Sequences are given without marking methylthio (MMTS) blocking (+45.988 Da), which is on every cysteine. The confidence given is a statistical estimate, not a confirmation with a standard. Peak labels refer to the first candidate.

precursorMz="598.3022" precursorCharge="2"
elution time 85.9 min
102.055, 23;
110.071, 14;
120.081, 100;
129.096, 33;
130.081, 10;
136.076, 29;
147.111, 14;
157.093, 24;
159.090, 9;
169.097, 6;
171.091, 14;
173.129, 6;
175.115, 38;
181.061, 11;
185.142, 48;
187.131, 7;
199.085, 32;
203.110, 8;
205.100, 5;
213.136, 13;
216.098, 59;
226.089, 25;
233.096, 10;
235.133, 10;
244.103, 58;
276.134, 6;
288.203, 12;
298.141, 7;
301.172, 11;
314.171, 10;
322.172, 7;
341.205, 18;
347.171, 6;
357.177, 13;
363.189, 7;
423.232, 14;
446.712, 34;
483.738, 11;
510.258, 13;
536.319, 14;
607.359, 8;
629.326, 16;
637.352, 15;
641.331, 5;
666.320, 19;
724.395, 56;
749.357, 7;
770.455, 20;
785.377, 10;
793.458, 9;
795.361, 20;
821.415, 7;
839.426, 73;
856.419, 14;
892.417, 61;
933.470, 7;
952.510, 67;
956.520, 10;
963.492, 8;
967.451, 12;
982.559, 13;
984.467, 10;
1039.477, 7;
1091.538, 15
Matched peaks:
immonium F	120.081
y7	839.426
y8	952.510
a2	216.098
y6	724.395
immonium E	102.055
y4	536.319
y3	423.232
b3	357.177
y7-H2O	821.415
Candidate: NELDSTLTFR (98%)
Modified residues: none; Monoisotopic mass: 1194.5881 Da; Precursor mass error: +1.5 ppm; Bonds covered: 5 of 9; Protein: Succinate dehydrogenase [ubiquinone] iron-sulfur subunit, mitochondrial (SDHB, Q9YHT2); Location: 91-100; Precursor neutral mass: 1194.590 Da; Order taken from the database: N1-E2, S5-T6, T8-R10
Probable co-eluting peptide: LVQAFQFTDK/2 at m/z 598.82, with y1 147.111, y3 363.189, y4 510.258, y6 785.377, y7 856.419

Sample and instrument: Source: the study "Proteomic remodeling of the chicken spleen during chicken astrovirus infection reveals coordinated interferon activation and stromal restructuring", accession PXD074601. This one is from Gallus gallus. The sample: strain: specific-pathogen-free White Leghorn; material: spleen; time: 4 days post-infection. Digestion of the proteins employed trypsin. Measured on Q Exactive.